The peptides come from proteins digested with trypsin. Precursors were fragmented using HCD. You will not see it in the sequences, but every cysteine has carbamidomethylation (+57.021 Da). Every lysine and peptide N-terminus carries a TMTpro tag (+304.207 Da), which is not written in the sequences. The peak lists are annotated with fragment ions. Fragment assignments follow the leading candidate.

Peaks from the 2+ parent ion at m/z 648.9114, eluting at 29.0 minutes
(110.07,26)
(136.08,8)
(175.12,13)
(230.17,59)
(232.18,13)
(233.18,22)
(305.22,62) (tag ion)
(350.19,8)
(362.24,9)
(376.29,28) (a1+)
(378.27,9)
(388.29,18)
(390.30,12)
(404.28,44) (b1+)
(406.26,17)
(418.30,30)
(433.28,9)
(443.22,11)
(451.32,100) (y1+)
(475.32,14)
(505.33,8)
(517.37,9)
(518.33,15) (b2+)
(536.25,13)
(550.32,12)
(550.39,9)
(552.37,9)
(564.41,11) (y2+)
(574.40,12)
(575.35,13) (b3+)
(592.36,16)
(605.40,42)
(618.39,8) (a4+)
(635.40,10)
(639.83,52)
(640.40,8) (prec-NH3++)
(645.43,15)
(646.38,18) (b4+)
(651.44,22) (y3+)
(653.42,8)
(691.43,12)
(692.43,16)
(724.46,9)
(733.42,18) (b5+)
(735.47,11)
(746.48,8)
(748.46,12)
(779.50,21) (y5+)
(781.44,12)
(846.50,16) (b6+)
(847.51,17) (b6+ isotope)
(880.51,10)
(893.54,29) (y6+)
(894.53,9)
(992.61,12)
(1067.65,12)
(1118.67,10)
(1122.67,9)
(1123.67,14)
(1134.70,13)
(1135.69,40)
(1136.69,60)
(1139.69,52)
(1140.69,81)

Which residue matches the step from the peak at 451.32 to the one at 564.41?
The peaks are 113.09 apart, matching leucine or isoleucine (L/I) with residue mass 113.08.

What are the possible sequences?
VNGASLK
Match confidence: 99%

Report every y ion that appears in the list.
y1, y2, y3, y5 and y6.

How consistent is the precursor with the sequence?
Error +1.9 ppm vs. calculated m/z 648.9102.